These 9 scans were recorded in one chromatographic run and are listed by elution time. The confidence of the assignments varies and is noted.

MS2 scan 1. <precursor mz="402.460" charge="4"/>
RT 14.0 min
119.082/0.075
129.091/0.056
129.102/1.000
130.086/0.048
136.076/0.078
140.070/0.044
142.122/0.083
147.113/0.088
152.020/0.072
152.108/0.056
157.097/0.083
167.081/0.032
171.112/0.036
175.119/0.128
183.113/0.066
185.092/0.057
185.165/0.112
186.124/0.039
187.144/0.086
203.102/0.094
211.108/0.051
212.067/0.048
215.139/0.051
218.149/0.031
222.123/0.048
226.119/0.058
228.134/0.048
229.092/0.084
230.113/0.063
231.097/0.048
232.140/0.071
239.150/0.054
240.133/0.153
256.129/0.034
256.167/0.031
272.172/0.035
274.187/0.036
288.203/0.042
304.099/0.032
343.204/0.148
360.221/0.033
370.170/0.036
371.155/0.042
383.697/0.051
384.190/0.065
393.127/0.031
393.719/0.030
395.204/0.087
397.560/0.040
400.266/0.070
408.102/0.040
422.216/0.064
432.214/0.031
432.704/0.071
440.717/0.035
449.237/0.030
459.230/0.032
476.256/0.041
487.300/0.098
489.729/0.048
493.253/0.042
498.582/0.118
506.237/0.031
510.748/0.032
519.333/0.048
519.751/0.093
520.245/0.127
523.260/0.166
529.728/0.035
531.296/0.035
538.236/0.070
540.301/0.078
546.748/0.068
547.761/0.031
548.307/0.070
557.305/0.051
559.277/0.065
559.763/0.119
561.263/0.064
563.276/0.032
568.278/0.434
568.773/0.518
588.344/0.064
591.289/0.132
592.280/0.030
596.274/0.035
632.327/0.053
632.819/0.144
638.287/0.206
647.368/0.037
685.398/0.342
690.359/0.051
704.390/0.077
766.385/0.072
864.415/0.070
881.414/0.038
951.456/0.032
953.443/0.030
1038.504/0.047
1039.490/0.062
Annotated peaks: y(1) +R at 175.119 | y(2) +G at 232.140 | y(3) +Y at 395.204 | y(4) +Q at 523.260 | y(5) +D at 638.287 | y(6) +K at 766.385 | y(6)(2+) at 383.697 | y(6)(3+) at 256.129 | y(7) +N[+0.9840] at 881.414 | y(9) +SA at 1039.490 | y(9)(2+) at 520.245 | y(10)(2+) +P at 568.773 | y(11)(2+) +K at 632.819 | y(11)(3+) at 422.216 | y(13)(3+) +TQ at 498.582 | b(2) +LT at 215.139 | b(3) +Q at 343.204 | b(12)(3+) at 459.230 | y(4)-NH3 at 506.237 | y(7)-NH3(2+) at 432.704 | y(10)-H2O(2+) at 559.763 | a(2) at 187.144 | PSAN[+0.9840] internal at 371.155 | imm Y at 136.076
Peptide matches: {"LTQKPSAN[+0.9840]KDQYGR": "fair", "LTQ[+0.9840]KPSANKDQYGR": "speculative"}
These differ only in where the modification sits.

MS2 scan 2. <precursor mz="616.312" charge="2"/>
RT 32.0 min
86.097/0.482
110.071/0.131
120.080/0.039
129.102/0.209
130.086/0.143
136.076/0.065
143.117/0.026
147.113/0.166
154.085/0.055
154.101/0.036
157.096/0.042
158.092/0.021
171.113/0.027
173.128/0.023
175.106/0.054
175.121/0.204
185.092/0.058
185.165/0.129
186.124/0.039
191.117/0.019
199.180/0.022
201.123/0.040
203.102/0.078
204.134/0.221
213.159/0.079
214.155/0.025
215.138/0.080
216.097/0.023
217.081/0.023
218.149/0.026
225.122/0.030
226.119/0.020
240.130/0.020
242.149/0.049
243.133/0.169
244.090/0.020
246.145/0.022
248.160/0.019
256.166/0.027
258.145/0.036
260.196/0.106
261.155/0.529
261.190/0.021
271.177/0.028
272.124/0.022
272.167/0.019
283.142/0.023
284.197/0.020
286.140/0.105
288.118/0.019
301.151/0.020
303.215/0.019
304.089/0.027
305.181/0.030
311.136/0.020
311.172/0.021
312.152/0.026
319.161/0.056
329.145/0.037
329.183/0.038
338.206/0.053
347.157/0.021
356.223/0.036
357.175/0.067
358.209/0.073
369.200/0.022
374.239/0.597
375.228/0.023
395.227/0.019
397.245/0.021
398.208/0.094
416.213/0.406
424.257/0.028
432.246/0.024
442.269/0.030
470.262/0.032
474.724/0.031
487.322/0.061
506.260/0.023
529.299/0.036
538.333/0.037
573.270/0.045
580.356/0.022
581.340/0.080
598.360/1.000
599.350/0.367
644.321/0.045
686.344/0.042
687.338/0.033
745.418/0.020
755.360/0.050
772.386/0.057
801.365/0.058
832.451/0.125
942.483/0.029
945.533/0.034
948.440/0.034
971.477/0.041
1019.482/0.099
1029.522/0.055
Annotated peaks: y(1) +K at 147.113 | y(2) +G at 204.134 | y(3) +N[+0.9840] at 319.161 | y(4) +P at 416.213 | y(5) +I at 529.299 | y(6) +D at 644.321 | y(7) +Q at 772.386 | y(9) +GI at 942.483 | y(10) +S at 1029.522 | b(2) +TT at 203.102 | b(4) +SG at 347.157 | y(1)-H2O at 129.102 | y(1)-NH3 at 130.086 | y(2)-H2O at 186.124 | y(3)-H2O at 301.151 | y(7)-NH3 at 755.360 | y(10)-H2O(2+) at 506.260 | b(2)-H2O at 185.092 | b(3)-H2O at 272.124 | b(4)-H2O at 329.145 | a(2) at 175.106 | SGI internal at 258.145 | IQD internal at 357.175 | IQDI internal at 470.262 | imm L/I at 86.097
Peptide matches: {"TTSGIQDIPN[+0.9840]GK": "firm"}
Monoisotopic mass: 1230.6092 Da
Cleavages seen: 10 of 11
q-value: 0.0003

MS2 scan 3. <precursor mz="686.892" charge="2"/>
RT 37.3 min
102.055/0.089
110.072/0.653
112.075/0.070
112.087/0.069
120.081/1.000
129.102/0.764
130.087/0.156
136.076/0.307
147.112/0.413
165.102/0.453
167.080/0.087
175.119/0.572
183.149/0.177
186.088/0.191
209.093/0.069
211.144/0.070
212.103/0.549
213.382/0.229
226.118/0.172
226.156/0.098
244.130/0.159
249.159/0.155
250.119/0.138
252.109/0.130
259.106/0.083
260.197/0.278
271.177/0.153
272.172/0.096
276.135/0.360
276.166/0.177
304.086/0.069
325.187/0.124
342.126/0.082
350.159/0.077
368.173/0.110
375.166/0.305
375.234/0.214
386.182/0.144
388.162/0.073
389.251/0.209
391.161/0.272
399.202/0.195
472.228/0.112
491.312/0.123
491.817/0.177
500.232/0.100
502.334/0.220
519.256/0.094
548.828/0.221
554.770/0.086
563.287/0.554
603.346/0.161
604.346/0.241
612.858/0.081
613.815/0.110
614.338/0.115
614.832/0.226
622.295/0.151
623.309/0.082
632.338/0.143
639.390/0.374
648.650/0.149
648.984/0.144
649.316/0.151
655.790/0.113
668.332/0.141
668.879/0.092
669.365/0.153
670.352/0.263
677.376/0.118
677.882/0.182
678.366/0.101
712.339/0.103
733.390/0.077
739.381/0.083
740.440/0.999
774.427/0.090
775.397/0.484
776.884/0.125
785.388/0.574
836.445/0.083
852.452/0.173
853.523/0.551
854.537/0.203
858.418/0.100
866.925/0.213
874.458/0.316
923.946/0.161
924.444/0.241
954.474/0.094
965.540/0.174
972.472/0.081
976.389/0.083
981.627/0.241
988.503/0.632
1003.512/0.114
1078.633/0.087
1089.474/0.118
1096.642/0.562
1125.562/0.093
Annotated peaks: y(1) +R at 175.119 | y(2) +T at 276.166 | y(3) +L at 389.251 | y(4) +I at 502.334 | y(5) +H at 639.390 | y(6) +T at 740.440 | y(7) +L at 853.523 | y(8) +K at 981.627 | y(8)(2+) at 491.312 | y(9) +D at 1096.642 | y(9)(2+) at 548.828 | y(10)(2+) +Q at 612.858 | b(2) +FQ at 276.135 | b(3) +D at 391.161 | b(4) +K at 519.256 | b(5) +L at 632.338 | b(6) +T at 733.390 | y(9)-H2O at 1078.633 | y(10)-NH3(2+) at 604.346 | b(2)-NH3 at 259.106 | b(5)-H2O at 614.338 | p-H2O(2+) at 677.376 | p-NH3(2+) at 677.882 | imm H at 110.072 | imm R-NH3 at 112.087 | imm F at 120.081 | y(8)(2+) isotope at 491.817
Peptide matches: {"FQDKLTHILTR at M+1": "firm"}
Monoisotopic mass: 1370.7670 Da
Cleavages seen: 10 of 10
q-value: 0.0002

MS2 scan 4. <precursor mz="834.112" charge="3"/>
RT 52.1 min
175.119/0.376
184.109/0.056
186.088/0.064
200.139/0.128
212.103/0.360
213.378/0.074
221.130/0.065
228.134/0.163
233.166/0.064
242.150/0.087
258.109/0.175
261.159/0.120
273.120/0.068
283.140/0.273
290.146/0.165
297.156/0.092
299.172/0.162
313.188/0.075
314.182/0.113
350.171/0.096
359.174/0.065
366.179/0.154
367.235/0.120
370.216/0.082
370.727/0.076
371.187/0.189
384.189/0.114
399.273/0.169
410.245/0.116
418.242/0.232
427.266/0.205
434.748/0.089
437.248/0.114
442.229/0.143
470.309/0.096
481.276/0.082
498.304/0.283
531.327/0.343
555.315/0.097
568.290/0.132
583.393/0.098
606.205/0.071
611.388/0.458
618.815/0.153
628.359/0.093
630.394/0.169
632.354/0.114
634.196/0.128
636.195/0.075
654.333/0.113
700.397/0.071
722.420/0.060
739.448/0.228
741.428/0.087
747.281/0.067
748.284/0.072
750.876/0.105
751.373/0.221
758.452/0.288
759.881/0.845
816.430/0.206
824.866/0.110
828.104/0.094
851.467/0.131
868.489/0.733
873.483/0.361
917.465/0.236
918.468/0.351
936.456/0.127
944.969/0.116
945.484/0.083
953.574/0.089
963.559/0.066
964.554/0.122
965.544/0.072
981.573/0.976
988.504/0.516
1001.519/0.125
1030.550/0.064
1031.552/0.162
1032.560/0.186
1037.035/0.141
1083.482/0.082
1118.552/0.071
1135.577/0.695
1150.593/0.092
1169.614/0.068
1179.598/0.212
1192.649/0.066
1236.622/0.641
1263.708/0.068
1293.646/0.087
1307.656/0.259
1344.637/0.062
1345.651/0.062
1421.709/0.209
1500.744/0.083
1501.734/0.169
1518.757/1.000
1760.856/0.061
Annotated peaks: y(1) +R at 175.119 | y(2) +D at 290.146 | y(3) +K at 418.242 | y(4) +L at 531.327 | y(5) +V at 630.394 | y(6) +Q at 758.452 | y(7) +D at 873.483 | y(7)(2+) at 437.248 | y(8) +D at 988.504 | y(9) +F at 1135.577 | y(9)(2+) at 568.290 | y(10) +T at 1236.622 | y(10)(2+) at 618.815 | y(11) +A at 1307.656 | y(11)(2+) at 654.333 | y(12) +N at 1421.709 | y(13) +P at 1518.757 | y(13)(2+) at 759.881 | y(14)(2+) +L at 816.430 | y(16)(2+) +QE at 944.969 | y(17)(2+) +I at 1001.519 | y(18)(2+) +A at 1037.035 | y(20)(2+) +NI at 1150.593 | b(2) +KA at 200.139 | b(3) +N at 314.182 | b(4) +I at 427.266 | b(5) +A at 498.304 | b(6) +I at 611.388 | b(7) +Q at 739.448 | b(8) +E at 868.489 | b(8)(2+) at 434.748 | b(9) +L at 981.573 | b(12) +PNA at 1263.708 | b(12)(2+) at 632.354 | y(2)-NH3 at 273.120 | y(6)-NH3 at 741.428 | y(6)-H2O(2+) at 370.727 | y(9)-NH3 at 1118.552 | y(13)-H2O at 1500.744 | y(13)-NH3 at 1501.734 | y(13)-H2O(2+) at 750.876 | y(13)-NH3(2+) at 751.373 | y(16)-NH3(2+) at 936.456 | b(3)-NH3 at 297.156 | b(4)-NH3 at 410.245 | b(5)-NH3 at 481.276 | b(7)-NH3 at 722.420 | b(8)-NH3 at 851.467 | b(9)-H2O at 963.559 | b(9)-NH3 at 964.554 | a(4) at 399.273 | a(5) at 470.309 | a(6) at 583.393 | a(9) at 953.574 | p-NH3(3+) at 828.104 | PN-CO internal at 184.109 | AN internal at 186.088 | PN internal at 212.103 | NI internal at 228.134 | IQ internal at 242.150 | QE internal at 258.109 | PNA internal at 283.140 | ANI internal at 299.172 | AIQ internal at 313.188 | PNAT internal at 384.189 | AIQE internal at 442.229
Peptide matches: {"KANIAIQELPNATFDDQVLKDR at M+1": "firm"}
Monoisotopic mass: 2498.3129 Da
Cleavages seen: 20 of 21
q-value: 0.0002

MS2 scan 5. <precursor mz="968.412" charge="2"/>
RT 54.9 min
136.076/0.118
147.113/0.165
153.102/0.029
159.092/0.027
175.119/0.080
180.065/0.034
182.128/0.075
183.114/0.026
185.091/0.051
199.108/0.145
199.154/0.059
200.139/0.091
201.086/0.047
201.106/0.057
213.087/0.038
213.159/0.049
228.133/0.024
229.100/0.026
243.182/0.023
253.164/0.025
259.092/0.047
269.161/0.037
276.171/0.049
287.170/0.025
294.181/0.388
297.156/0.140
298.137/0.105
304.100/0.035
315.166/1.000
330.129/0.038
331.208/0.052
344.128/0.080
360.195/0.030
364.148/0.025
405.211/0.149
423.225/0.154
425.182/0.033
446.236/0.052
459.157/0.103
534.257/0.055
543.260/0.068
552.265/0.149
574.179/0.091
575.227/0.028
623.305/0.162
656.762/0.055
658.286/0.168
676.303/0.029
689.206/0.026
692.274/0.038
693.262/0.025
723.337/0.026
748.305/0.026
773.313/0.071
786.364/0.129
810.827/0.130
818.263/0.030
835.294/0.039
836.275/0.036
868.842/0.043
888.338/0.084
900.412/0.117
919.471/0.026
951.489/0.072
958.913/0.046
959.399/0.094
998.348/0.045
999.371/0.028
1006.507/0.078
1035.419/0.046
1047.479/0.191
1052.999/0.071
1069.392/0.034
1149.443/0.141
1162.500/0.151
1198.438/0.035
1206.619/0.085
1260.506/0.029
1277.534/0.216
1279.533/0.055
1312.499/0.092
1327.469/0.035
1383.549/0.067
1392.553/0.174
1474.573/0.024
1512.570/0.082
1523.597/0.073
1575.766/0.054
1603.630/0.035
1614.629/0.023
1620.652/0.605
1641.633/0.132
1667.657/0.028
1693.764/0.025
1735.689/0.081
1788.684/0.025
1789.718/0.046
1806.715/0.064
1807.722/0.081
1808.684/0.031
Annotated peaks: y(1) +K at 147.113 | y(2) +F at 294.181 | y(3) +E at 423.225 | y(4) +E at 552.265 | y(5) +A at 623.305 | y(6) +Y at 786.364 | y(7) +N at 900.412 | y(8) +F at 1047.479 | y(9) +D at 1162.500 | y(10) +D at 1277.534 | y(11) +D at 1392.553 | y(12) +M at 1523.597 | y(13) +P at 1620.652 | y(13)(2+) at 810.827 | y(14) +D at 1735.689 | y(15) +A at 1806.715 | b(2) +KA at 200.139 | b(3) +D at 315.166 | b(5) +PM at 543.260 | b(6) +D at 658.286 | b(7) +D at 773.313 | b(8) +D at 888.338 | b(9) +F at 1035.419 | b(10) +N at 1149.443 | b(10)(2+) at 575.227 | b(11) +Y at 1312.499 | b(11)(2+) at 656.762 | b(12) +A at 1383.549 | b(12)(2+) at 692.274 | b(13) +E at 1512.570 | b(14) +E at 1641.633 | b(15) +F at 1788.684 | y(2)-H2O at 276.171 | y(3)-H2O at 405.211 | y(4)-H2O at 534.257 | y(10)-NH3 at 1260.506 | y(13)-NH3 at 1603.630 | b(2)-H2O at 182.128 | b(2)-NH3 at 183.114 | b(3)-H2O at 297.156 | b(3)-NH3 at 298.137 | a(3) at 287.170 | p-H2O(2+) at 958.913 | p-NH3(2+) at 959.399 | DP-CO internal at 185.091 | AE internal at 201.086 | PM-CO internal at 201.106 | DP internal at 213.087 | PM internal at 229.100 | EE internal at 259.092 | AEE internal at 330.129 | DPM internal at 344.128 | YAE internal at 364.148 | FNY internal at 425.182 | DPMD internal at 459.157 | PMDDD internal at 574.179 | imm Y at 136.076 | y(15) isotope at 1807.722
Peptide matches: {"KADPMDDDFNYAEEFK at M+1": "firm"}
Monoisotopic mass: 1933.8040 Da
Cleavages seen: 15 of 15
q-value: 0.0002

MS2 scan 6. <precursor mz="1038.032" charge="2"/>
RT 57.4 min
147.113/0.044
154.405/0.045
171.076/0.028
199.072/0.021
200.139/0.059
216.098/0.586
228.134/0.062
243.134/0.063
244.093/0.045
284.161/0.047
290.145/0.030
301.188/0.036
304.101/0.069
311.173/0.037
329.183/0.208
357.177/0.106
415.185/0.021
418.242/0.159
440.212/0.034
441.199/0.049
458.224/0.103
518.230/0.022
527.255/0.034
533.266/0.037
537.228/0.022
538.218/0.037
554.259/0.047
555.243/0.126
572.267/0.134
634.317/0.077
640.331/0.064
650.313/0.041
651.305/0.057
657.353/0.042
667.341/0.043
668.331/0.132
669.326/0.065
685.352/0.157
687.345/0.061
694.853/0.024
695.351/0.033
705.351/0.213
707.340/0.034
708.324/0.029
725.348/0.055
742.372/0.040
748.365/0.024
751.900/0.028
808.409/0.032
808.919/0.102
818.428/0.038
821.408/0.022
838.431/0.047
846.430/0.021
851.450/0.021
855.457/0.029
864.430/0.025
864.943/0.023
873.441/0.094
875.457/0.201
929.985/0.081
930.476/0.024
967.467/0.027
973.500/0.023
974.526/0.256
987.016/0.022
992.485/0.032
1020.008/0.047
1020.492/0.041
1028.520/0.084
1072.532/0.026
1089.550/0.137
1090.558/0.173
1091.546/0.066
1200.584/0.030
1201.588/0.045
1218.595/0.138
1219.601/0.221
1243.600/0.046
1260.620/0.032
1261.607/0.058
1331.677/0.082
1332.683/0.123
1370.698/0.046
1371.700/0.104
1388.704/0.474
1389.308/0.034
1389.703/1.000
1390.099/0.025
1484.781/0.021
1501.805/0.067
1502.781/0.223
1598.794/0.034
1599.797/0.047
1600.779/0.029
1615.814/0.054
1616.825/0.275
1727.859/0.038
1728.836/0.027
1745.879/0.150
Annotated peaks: y(1) +K at 147.113 | y(3) +RD at 418.242 | y(4) +D at 533.266 | y(5) +T at 634.317 | y(6) +A at 705.351 | y(7) +I at 818.428 | y(8) +G at 875.457 | y(9) +V at 974.526 | y(10) +D at 1089.550 | y(11) +E at 1218.595 | y(12) +L at 1331.677 | y(13) +G at 1388.704 | y(13)(2+) at 694.853 | y(15) +NI at 1615.814 | y(15)(2+) at 808.409 | b(2) +TN at 216.098 | b(3) +I at 329.183 | b(4) +E at 458.224 | b(5) +N at 572.267 | b(6) +I at 685.352 | b(7) +G at 742.372 | b(8) +L at 855.457 | y(6)-H2O at 687.345 | y(10)-NH3 at 1072.532 | y(11)-H2O at 1200.584 | y(13)-H2O at 1370.698 | y(15)-NH3 at 1598.794 | y(16)-NH3 at 1727.859 | y(16)-NH3(2+) at 864.430 | b(2)-NH3 at 199.072 | b(3)-H2O at 311.173 | b(4)-H2O at 440.212 | b(4)-NH3 at 441.199 | b(5)-H2O at 554.259 | b(5)-NH3 at 555.243 | b(6)-H2O at 667.341 | b(6)-NH3 at 668.331 | b(7)-NH3 at 725.348 | b(8)-NH3 at 838.431 | b(9)-NH3 at 967.467 | a(3) at 301.188 | a(6) at 657.353 | p-NH3(2+) at 1028.520 | NI-CO internal at 200.139 | NI internal at 228.134 | IE internal at 243.134 | EN internal at 244.093 | NIE internal at 357.177 | GLED internal at 415.185 | y(13)(2+) isotope at 695.351 | y(10) isotope at 1090.558 | y(11)-H2O isotope at 1201.588 | y(11) isotope at 1219.601 | y(12) isotope at 1332.683 | y(13)-H2O isotope at 1371.700 | y(13) isotope at 1389.703 | y(15)-NH3 isotope at 1599.797 | y(15) isotope at 1616.825
Peptide matches: {"TNIENIGLEDVGIATDRDK at M+2": "firm"}
Monoisotopic mass: 2072.0386 Da
Cleavages seen: 16 of 18
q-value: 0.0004

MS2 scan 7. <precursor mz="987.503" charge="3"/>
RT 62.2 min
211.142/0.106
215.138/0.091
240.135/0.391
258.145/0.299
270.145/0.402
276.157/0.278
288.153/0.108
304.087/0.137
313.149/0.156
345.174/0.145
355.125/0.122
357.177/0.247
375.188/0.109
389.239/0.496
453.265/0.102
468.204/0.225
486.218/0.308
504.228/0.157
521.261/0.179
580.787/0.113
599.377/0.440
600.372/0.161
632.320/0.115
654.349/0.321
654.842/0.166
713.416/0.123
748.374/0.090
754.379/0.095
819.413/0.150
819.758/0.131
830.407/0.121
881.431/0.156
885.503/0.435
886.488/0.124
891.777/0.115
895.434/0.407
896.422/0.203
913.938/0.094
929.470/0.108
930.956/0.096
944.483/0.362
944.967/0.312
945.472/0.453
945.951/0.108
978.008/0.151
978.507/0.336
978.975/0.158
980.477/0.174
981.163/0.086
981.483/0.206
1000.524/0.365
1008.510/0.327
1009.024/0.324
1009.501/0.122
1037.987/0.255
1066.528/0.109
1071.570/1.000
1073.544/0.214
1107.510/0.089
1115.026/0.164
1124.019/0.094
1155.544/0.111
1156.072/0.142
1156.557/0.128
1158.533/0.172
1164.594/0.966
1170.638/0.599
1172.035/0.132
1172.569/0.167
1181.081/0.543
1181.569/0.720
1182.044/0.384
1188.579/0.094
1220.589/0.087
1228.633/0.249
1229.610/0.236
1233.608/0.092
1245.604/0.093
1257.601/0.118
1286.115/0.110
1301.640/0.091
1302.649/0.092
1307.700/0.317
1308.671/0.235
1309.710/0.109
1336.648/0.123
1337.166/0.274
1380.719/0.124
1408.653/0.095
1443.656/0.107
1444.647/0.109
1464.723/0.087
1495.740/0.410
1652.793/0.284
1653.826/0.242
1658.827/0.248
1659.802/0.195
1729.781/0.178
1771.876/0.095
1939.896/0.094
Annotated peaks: y(2) +EK at 276.157 | y(3) +L at 389.239 | y(5) +PI at 599.377 | y(6) +N at 713.416 | y(8) +AT at 885.503 | y(9) +D at 1000.524 | y(10) +A at 1071.570 | y(11) +V at 1170.638 | y(12) +H at 1307.700 | y(12)(2+) at 654.349 | y(14) +GM at 1495.740 | y(14)(2+) at 748.374 | y(15) +Y at 1658.827 | y(16) +L at 1771.876 | y(18)(2+) +PF at 1008.510 | y(21)(2+) +PTN at 1164.594 | y(22)(2+) +K at 1228.633 | y(24)(2+) +SE at 1336.648 | b(3) +SSI at 288.153 | b(4) +S at 375.188 | b(5) +E at 504.228 | b(6) +K at 632.320 | b(9) +PTN at 944.483 | b(10)(2+) +P at 521.261 | b(11) +F at 1188.579 | b(13) +LY at 1464.723 | b(15) +GM at 1652.793 | b(16)(2+) +H at 895.434 | b(17)(2+) +V at 944.967 | b(18)(2+) +A at 980.477 | b(19)(2+) +D at 1037.987 | b(21)(2+) +AT at 1124.019 | b(22)(2+) +N at 1181.081 | b(23)(2+) +P at 1229.610 | b(24)(2+) +I at 1286.115 | y(2)-H2O at 258.145 | y(21)-NH3(2+) at 1156.072 | b(3)-H2O at 270.145 | b(4)-H2O at 357.177 | b(5)-H2O at 486.218 | b(21)-H2O(2+) at 1115.026 | b(22)-H2O(2+) at 1172.035 | b(22)-NH3(2+) at 1172.569 | b(23)-H2O(2+) at 1220.589 | p-H2O(3+) at 981.163 | p-NH3(3+) at 981.483 | PI internal at 211.142 | PTN internal at 313.149 | SEK internal at 345.174 | b(17)(2+) isotope at 945.472
Peptide matches: {"SSISEKPTNPFLYGMHVADATNPILEK at M+1": "firm"}
Monoisotopic mass: 2958.4797 Da
Cleavages seen: 19 of 26
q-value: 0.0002

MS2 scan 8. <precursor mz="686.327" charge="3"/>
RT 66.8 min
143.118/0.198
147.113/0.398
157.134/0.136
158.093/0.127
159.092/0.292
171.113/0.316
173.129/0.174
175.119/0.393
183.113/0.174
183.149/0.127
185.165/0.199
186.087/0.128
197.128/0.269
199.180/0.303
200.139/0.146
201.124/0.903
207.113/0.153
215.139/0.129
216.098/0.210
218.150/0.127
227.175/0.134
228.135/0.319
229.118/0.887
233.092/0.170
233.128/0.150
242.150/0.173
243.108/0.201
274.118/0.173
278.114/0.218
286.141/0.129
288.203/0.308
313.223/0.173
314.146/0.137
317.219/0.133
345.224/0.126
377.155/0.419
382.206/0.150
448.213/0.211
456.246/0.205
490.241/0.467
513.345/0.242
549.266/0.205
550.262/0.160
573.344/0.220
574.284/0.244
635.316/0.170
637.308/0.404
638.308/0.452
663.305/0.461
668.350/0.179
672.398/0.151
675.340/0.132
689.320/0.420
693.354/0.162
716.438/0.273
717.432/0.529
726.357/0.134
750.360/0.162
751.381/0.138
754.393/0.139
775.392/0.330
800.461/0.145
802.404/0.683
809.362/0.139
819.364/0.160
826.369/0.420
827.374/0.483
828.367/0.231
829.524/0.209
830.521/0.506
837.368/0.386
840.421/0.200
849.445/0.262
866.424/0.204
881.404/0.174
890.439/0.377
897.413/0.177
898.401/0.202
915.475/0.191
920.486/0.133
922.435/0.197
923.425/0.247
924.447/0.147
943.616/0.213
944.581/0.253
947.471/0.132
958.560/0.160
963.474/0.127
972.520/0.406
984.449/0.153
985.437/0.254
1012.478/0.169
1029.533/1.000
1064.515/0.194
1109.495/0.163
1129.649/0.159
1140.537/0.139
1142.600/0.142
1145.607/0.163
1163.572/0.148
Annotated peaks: y(1) +R at 175.119 | y(2) +L at 288.203 | y(3) +G at 345.224 | y(5) +VE at 573.344 | y(6) +V at 672.398 | y(7) +Q at 800.461 | y(8) +D at 915.475 | y(9) +G at 972.520 | y(12)(2+) +E[+21.9819]VL at 668.350 | y(14)(2+) +VD at 775.392 | y(16)(2+) +TE at 890.439 | y(17)(2+) +N at 947.471 | b(2) +YN at 278.114 | y(1)-NH3 at 158.093
Peptide matches: {"YNTEVDEVLGDQVVEGLR with a sodium ion in place of a proton (+21.982 Da); the site is not settled": "tentative"}

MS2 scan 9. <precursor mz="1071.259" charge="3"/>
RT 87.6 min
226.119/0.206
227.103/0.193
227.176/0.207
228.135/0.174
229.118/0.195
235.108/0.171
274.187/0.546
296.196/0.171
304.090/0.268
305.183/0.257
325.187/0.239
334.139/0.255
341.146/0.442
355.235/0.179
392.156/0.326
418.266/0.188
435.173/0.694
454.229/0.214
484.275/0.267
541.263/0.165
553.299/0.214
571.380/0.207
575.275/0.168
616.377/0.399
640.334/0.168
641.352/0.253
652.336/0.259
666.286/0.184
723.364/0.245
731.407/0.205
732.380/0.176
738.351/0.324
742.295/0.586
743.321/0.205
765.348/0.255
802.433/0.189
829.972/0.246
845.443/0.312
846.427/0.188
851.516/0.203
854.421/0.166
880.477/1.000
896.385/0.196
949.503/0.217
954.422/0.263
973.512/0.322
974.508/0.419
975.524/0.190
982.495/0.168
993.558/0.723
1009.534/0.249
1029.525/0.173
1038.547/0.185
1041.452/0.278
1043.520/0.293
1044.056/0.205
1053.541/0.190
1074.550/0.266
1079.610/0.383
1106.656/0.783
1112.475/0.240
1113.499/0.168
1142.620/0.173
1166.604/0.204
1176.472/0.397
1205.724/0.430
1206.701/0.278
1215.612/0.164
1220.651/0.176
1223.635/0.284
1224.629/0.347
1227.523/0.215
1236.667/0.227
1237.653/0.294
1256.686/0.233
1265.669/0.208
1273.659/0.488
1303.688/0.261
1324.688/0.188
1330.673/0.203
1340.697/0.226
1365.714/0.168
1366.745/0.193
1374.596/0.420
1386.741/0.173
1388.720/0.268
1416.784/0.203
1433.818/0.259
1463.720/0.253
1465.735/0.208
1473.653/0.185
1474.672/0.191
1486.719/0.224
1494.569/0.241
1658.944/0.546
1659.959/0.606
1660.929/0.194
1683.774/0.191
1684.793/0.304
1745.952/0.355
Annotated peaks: y(3) +TGK at 305.183 | y(4) +L at 418.266 | y(8) at 880.477 | y(9) +I at 993.558 | y(10) +I at 1106.656 | y(11) +V at 1205.724 | y(13) +DL at 1433.818 | y(15) +PQ at 1658.944 | y(15)(2+) at 829.972 | y(16) +S at 1745.952 | y(25)(2+) at 1386.741 | b(2) +ID at 229.118 | b(5) +PIN at 553.299 | b(10) at 1079.610 | b(11) +W at 1265.669 | b(12) +T at 1366.745 | b(24)(2+) at 1340.697 | y(13)-NH3 at 1416.784 | y(23)-H2O(2+) at 1256.686 | b(19)-H2O(2+) at 1044.056 | b(25)-NH3(2+) at 1388.720 | PIN internal at 325.187 | PQD internal at 341.146 | PQDL internal at 454.229 | y(15) isotope at 1659.959
Peptide matches: {"IDPINKGELVWTVSPQDLVIIGEYLLTGK at M+1": "firm"}
Monoisotopic mass: 3209.7588 Da
Cleavages seen: 16 of 28
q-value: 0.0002

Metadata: In terms of species, the sample is from Maribacter sp. MAR_2009_72. Sample conditions: strain: MAR_2009_72 (DSM 29384); material: cells; medium: HaHa_100V with 0.3 g/L casamino acids; treatment: galactose; dose: 2 g/L; time: harvest at OD600 0.25. Peptides were generated by digestion with trypsin. Precursors were fragmented using HCD; instrument: Q Exactive HF.